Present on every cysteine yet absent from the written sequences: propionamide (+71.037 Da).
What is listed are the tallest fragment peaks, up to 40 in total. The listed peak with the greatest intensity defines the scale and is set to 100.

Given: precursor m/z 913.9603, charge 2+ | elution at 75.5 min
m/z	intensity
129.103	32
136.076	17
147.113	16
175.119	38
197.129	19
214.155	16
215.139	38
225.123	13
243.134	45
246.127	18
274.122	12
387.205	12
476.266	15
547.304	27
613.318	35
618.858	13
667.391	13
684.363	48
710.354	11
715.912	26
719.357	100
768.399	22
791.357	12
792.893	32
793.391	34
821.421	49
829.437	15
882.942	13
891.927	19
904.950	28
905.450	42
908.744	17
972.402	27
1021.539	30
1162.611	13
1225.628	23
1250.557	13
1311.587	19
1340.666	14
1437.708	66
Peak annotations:
  175.12 y1+
  476.27 y4+
  547.30 y5+
  684.36 y6+
  821.42 y7+
  1021.54 y9+
  1225.63 y11+
  613.32 y11++
  1340.67 y12+
  1437.71 y13+
  719.36 y13++
  792.89 y14++
  243.13 b2+
  710.35 y13-H2O++
  225.12 b2-H2O+
  215.14 a2+
  904.95 parent-H2O++
  905.45 parent-NH3++
  793.39 y14++ isotope
Suggested sequence: ELFPDGFSIHHAGMLR, very strong
Elemental formula: C83H123N23O22S
Calculated mass: 1825.8934 Da
Precursor mass error: +6.9 ppm
Intensity explained: 66%
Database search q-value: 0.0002
Source protein: Activating signal cointegrator 1 complex subunit 3 (ASCC3, Q8N3C0)
Taxon: Homo sapiens
Precursor neutral mass: 1825.906 Da

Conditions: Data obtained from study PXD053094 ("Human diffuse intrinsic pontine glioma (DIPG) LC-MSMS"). Source organism: Homo sapiens. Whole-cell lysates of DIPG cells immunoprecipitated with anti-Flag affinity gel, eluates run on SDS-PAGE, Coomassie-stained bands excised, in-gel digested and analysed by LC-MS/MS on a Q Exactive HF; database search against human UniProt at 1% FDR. Recorded for this sample: material: anti-Flag immunoprecipitate from whole-cell lysate; extract: Flag affinity pull-down, SDS-PAGE gel bands. Peptides were generated by digestion with trypsin. Fragment spectra were generated by HCD and measured on Q Exactive HF.